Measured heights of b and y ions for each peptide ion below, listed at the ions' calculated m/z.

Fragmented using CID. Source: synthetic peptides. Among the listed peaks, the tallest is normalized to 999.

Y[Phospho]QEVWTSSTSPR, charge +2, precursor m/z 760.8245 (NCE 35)
272.172|120 = y2
359.204|150 = y3
372.096|350 = b2
460.251|70 = y4
461.225|20 = y8++
501.138|240 = b3
510.759|10 = y9++
547.283|170 = y5
575.280|20 = y10++
600.207|390 = b4
634.315|290 = y6
735.363|649 = y7
786.286|320 = b5
887.333|150 = b6
921.442|999 = y8
974.366|70 = b7
1020.511|280 = y9
1061.398|30 = b8
1149.553|240 = y10
1162.445|60 = b9
1249.477|80 = b10

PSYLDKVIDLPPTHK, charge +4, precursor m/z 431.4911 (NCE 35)
129.078|20 = y3+++
147.113|30 = y1
185.092|40 = b2
284.172|20 = y2
290.166|380 = y5++
340.534|20 = y9+++
346.708|739 = y6++
348.155|90 = b3
352.684|20 = b6++
383.233|60 = y10+++
385.219|60 = y3
402.219|30 = b7++
404.222|30 = y7++
458.761|40 = b8++
461.239|120 = b4
482.272|739 = y4
510.298|50 = y9++
513.624|30 = y13+++
516.274|999 = b9++
526.284|60 = b14+++
542.635|40 = y14+++
572.816|859 = b10++
574.345|110 = y10++
576.266|130 = b5
579.325|230 = y5
621.342|20 = b11++
631.859|10 = y11++
688.401|20 = y12++
704.361|30 = b6
803.430|20 = b7
916.514|20 = b8
1031.541|70 = b9

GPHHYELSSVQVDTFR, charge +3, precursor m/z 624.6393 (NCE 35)
215.103|20 = b4++
322.187|50 = y2
361.156|20 = b6++
383.198|110 = y6++
417.698|150 = b7++
423.235|110 = y3
429.199|20 = b4
432.732|120 = y7++
461.214|160 = b8++
476.248|110 = y8++
504.730|330 = b9++
519.764|70 = y9++
538.262|470 = y4
554.265|959 = b10++
576.306|60 = y10++
592.263|50 = b5
618.294|180 = b11++
637.330|559 = y5
667.828|589 = b12++
721.305|60 = b6
722.359|40 = y12++
725.341|110 = b13++
765.389|999 = y6
775.865|40 = b14++
790.889|60 = y13++
834.389|110 = b7
849.400|50 = b15++
864.457|160 = y7
921.421|110 = b8
951.489|70 = y8
1008.453|80 = b9
1038.521|30 = y9
1107.522|100 = b10

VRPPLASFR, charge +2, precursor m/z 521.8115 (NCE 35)
175.119|30 = y1
240.632|40 = y4++
256.177|240 = b2
345.700|20 = y6++
394.227|190 = y7++
472.277|10 = y8++
480.257|10 = y4
563.366|10 = b5
634.404|30 = b6
690.393|40 = y6
721.436|30 = b7
787.446|999 = y7
868.504|70 = b8

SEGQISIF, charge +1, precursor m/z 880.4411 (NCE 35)
274.103|16 = b3
279.170|16 = y2
402.162|95 = b4
479.286|48 = y4
515.246|285 = b5
602.278|317 = b6
607.345|16 = y5
664.366|48 = y6
715.362|999 = b7

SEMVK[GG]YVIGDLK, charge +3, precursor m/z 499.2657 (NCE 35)
217.082|110 = b2
260.197|130 = y2
273.168|90 = y5++
322.703|60 = y6++
345.168|40 = b5++
348.122|100 = b3
375.224|30 = y3
404.234|100 = y7++
426.700|40 = b6++
432.245|579 = y4
447.191|250 = b4
476.234|480 = b7++
525.303|120 = y8++
532.776|230 = b8++
545.329|999 = y5
561.287|20 = b9++
574.837|70 = y9++
618.800|470 = b10++
640.358|549 = y10++
644.398|130 = y6
675.342|20 = b11++
689.329|70 = b5
704.879|10 = y11++
807.461|60 = y7
852.392|120 = b6
951.460|90 = b7

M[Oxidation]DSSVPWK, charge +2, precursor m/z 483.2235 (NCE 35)
147.113|39 = y1
263.070|260 = b2
333.192|52 = y2
350.102|91 = b3
430.245|999 = y3
437.134|39 = b4
529.313|65 = y4
536.202|195 = b5
616.345|195 = y5
633.255|39 = b6
703.377|337 = y6
818.404|143 = y7
819.334|156 = b7

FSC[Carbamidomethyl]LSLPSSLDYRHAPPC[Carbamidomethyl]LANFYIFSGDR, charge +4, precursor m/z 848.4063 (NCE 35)
347.167|50 = y3
395.138|50 = b3
429.211|40 = y7++
434.199|100 = y4
502.745|20 = y8++
508.222|60 = b4
555.268|20 = b14+++
559.767|50 = y9++
578.947|20 = b15+++
581.268|500 = y5
595.254|80 = b5
611.298|50 = b16+++
622.298|20 = y16+++
643.649|10 = b17+++
674.332|40 = y17+++
694.352|400 = y6
696.992|80 = b18+++
708.339|110 = b6
728.686|70 = y18+++
731.843|50 = y12++
734.687|100 = b19+++
758.366|190 = b20+++
763.869|70 = b13++
767.029|100 = y19+++
780.369|110 = y13++
796.381|280 = b21+++
804.723|70 = y20+++
805.391|110 = b7
828.896|420 = y14++
832.398|100 = b14++
833.734|200 = y21+++
857.415|360 = y7
862.745|30 = y22+++
864.414|40 = y15++
867.917|160 = b15++
892.423|50 = b8
895.096|420 = y23+++
899.758|460 = b23+++
916.443|40 = b16++
932.944|260 = y16++
937.453|400 = b24+++
961.801|999 = y25+++
964.970|30 = b17++
979.455|60 = b9
986.475|80 = b25+++
999.496|480 = y26+++
1004.484|130 = y8
1010.994|70 = y17++
1015.486|200 = b26+++
1034.493|60 = b27+++
1044.985|150 = b18++
1052.839|190 = y27+++
1072.835|90 = b28+++
1081.850|120 = y28+++
1092.539|70 = b10
1101.527|150 = b19++
1118.526|160 = y9
1137.046|220 = b20++
1150.039|40 = y19++
1189.564|100 = y10
1194.067|250 = b21++
1206.581|40 = y20++
1207.566|70 = b11
1250.097|20 = y21++
1267.601|170 = b22++
1302.648|20 = y11
1342.140|20 = y23++
1349.133|160 = b23++
1405.675|70 = b24++

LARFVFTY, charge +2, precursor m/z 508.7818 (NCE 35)
182.081|431 = y1
283.129|551 = y2
341.230|69 = b3
418.245|379 = b7++
430.197|362 = y3
488.298|34 = b4
587.366|655 = b5
676.334|34 = y5
734.435|827 = b6
832.435|69 = y6
835.482|999 = b7

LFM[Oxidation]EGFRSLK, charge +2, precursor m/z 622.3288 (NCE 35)
261.160|200 = b2
347.229|100 = y3
492.734|999 = b8++
503.330|200 = y4
537.238|100 = b4
565.787|500 = y9++
594.259|300 = b5
650.398|100 = y5
707.420|699 = y6
836.462|599 = y7
897.429|200 = b7
983.498|500 = y8
984.461|300 = b8
1097.545|699 = b9

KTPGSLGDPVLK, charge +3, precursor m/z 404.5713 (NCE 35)
147.113|59 = y1
228.663|118 = y4++
230.150|29 = b2
292.674|411 = b6++
314.687|176 = y6++
321.184|206 = b7++
371.229|147 = y7++
378.698|118 = b8++
384.224|29 = b4
456.318|206 = y4
471.256|264 = b5
476.759|29 = b10++
491.782|88 = y10++
533.301|147 = b11++
542.306|235 = y11++
571.345|147 = y5
584.340|118 = b6
628.366|999 = y6

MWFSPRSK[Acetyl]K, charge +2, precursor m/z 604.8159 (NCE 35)
317.218|30 = y2
318.127|400 = b2
329.206|20 = y5++
372.722|20 = y6++
403.194|20 = b6++
404.250|110 = y3
446.256|290 = y7++
446.710|50 = b7++
465.195|140 = b3
531.763|50 = b8++
539.296|380 = y8++
552.228|90 = b4
560.352|60 = y4
657.404|390 = y5
744.436|619 = y6
805.381|30 = b6
891.505|999 = y7
892.413|250 = b7
1062.519|140 = b8
1077.584|70 = y8

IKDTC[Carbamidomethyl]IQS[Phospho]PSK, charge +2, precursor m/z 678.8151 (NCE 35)
234.145|110 = y2
242.186|260 = b2
309.649|10 = b5++
313.631|120 = y5++
331.198|519 = y3
357.213|210 = b3
366.191|10 = b6++
370.173|20 = y6++
430.221|30 = b7++
450.188|10 = y7++
458.261|110 = b4
498.196|440 = y4
513.720|50 = b8++
558.226|40 = y9++
562.246|280 = b9++
605.762|50 = b10++
618.292|260 = b5
622.273|509 = y10++
626.255|170 = y5
731.376|440 = b6
739.339|200 = y6
859.434|509 = b7
899.369|210 = y7
1000.417|480 = y8
1026.433|90 = b8
1115.444|999 = y9
1123.485|40 = b9
1210.517|80 = b10

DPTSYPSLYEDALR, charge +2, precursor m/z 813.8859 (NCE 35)
314.135|20 = b3
359.240|10 = y3
401.167|20 = b4
474.267|20 = y4
532.275|20 = y9++
564.230|120 = b5
603.310|30 = y5
613.806|50 = y10++
661.283|10 = b6
707.846|30 = y12++
756.372|20 = y13++
766.373|80 = y6
861.399|30 = b8
879.457|20 = y7
966.489|40 = y8
1024.462|20 = b9
1063.542|999 = y9
1153.505|10 = b10
1226.605|170 = y10
1313.637|80 = y11
1414.685|20 = y12